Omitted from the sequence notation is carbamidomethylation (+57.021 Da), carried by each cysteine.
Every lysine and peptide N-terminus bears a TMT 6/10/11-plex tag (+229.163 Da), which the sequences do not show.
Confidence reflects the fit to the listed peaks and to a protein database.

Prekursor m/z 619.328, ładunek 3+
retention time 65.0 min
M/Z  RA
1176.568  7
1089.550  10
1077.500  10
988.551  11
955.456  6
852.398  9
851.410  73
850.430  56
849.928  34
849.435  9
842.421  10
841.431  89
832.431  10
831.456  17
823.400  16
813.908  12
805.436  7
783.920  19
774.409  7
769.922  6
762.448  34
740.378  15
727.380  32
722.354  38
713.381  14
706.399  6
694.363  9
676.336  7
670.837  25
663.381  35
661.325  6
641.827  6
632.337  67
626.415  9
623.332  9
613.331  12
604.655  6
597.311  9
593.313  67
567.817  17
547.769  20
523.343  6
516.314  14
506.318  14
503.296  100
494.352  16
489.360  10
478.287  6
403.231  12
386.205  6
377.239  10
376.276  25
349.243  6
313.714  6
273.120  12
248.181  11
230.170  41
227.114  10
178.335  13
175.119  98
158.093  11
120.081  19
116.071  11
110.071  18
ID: FTDEESRVFLLDR (confidence 99%)
Modified residues: only the fixed ones | Chemical formula: C80[13C]4H131N20[15N]O26 | Calculated mass: 1854.9679 Da | Cleavages seen: 11 of 12 | Protein match: Bcl-2-associated transcription factor 1 (BCLAF1, Q9NYF8) | Residues: 340-352
Peak annotations: y8 2+ (503.296), y1 (175.119), b12 2+ (841.431), b3 (593.313), y10 2+ (632.337), whole tag (230.170), b4 (722.354), y5 (663.381), y6 (762.448), b10 2+ (727.380), b9 2+ (670.837), b7 2+ (547.769), b11 2+ (783.920), Imm-F (120.081), y9 2+ (567.817), y12 2+ (740.378), y4 (516.314), y3 (403.231), p-H2O 3+ (613.331), y2-NH3 (273.120), y8-NH3 (988.551), y1-NH3 (158.093), b12-H2O 2+ (832.431), b1 (377.239), b7-NH3 (1077.500), a4 (694.363), y10-H2O 2+ (623.332), b8-NH3 (1176.568), y3-NH3 (386.205), b2 (478.287), a1 (349.243)

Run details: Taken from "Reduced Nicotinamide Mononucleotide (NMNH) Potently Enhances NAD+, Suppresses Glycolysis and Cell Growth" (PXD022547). The sample is from Homo sapiens. Recorded for this sample: material: cultured cells. Protein cleavage by trypsin. MS/MS on Orbitrap Fusion Lumos, fragmentation by HCD.